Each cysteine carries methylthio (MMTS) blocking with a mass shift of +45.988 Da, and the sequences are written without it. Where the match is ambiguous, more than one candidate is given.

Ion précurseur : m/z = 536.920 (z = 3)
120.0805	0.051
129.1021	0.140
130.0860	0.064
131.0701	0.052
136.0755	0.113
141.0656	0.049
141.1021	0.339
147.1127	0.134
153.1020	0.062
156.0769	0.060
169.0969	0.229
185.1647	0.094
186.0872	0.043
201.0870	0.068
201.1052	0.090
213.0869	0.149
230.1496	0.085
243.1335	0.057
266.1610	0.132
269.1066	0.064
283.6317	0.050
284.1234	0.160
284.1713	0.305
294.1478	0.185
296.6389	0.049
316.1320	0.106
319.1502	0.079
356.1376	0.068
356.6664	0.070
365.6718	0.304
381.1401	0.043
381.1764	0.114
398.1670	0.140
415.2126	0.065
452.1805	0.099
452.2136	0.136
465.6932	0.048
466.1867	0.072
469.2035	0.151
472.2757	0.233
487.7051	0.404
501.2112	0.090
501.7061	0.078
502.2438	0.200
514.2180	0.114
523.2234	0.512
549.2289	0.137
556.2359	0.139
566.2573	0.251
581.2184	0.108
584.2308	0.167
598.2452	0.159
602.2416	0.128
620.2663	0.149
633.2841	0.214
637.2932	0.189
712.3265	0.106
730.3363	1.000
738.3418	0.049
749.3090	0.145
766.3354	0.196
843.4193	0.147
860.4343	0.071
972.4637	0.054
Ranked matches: {"PAPDANAELPMSMHK": "99%"}
Mods: none
Theoretical neutral mass: 1607.7436 Da
Precursor neutral mass: 1607.738 Da
Specificity: one end was not made by the enzyme
Residues whose order the peaks leave open: P1-A2, P3-D4
Interpreted peaks: 129.1021 = y1-H2O; 130.0860 = y1-NH3; 141.1021 = a2; 147.1127 = y1; 169.0969 = b2; 186.0872 = internal AN; 201.0870 = internal AE; 213.0869 = internal PD; 243.1335 = internal EL; 266.1610 = y2-H2O; 269.1066 = internal MH; 284.1234 = internal APD; 284.1713 = y2; 316.1320 = internal PMS; 356.1376 = internal SMH; 356.6664 = y6-H2O^2; 365.6718 = y6^2; 381.1764 = b4; 398.1670 = internal PDAN; 415.2126 = y3; 452.2136 = b5; 469.2035 = internal PDANA; 502.2438 = y4; 549.2289 = b6-NH3; 566.2573 = b6; 584.2308 = internal PMSMH; 598.2452 = internal PDANAE; 620.2663 = b7-NH3; 633.2841 = y5; 637.2932 = b7; 712.3265 = y6-H2O; 730.3363 = y6; 738.3418 = a8; 749.3090 = b8-NH3; 766.3354 = b8; 843.4193 = y7; 972.4637 = y8

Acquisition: Material from Marchantia polymorpha was analysed. The proteins underwent trypsin digestion. Precursors were fragmented using HCD; instrument: Orbitrap Exploris 480.